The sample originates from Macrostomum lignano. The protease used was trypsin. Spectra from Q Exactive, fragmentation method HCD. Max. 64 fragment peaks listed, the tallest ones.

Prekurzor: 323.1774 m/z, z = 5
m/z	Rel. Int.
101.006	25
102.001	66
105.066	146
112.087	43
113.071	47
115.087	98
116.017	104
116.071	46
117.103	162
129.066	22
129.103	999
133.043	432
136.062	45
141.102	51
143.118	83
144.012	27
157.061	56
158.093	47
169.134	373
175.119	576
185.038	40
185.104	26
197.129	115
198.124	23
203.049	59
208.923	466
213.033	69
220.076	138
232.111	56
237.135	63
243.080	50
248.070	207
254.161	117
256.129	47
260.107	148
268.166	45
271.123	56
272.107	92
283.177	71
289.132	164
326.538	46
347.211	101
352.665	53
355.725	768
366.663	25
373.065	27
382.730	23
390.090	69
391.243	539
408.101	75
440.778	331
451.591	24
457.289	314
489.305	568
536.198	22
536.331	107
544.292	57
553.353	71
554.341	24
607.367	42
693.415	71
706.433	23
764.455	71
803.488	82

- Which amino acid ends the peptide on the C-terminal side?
  Arginine, symbol R.

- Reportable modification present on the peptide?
  Yes. Present: carbamidomethylation on C2 and carbamidomethylation on C4.

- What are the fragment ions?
  355.725	y6(2+)
175.119	y1
489.305	y9(2+)
391.243	y7(2+)
133.043	immonium C(cam)
169.134	internal PV-CO
440.778	y8(2+)
457.289	y4
248.070	internal C(+57.02)S
289.132	internal C(+57.02)K
260.107	b2
220.076	internal C(+57.02)S-CO
254.161	internal PR
197.129	internal PV
536.331	internal PRPGK
347.211	y6-NH3(2+)
408.101	internal C(+57.02)SC(+57.02)
553.353	y10(2+)
283.177	internal PGK
764.455	y7-NH3
693.415	y6-NH3
390.090	internal C(+57.02)SC(+57.02)-H2O
232.111	a2
158.093	y1-NH3
326.538	y9(3+)
268.166	internal PVA
112.087	immonium R-NH3
366.663	b6(2+)
451.591	y12(3+)
382.730	y7-NH3(2+)
536.198	internal C(+57.02)SC(+57.02)K

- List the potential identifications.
  VC(+57.02)SC(+57.02)KPVAPRPGKR
Match probability: 0.99

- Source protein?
  VWFA domain-containing protein (A0A1I8J3N9), residues 218 to 231; number of other genes with the same peptide: 8.

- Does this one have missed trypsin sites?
  1, after K13.

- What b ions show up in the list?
  b2 and b6.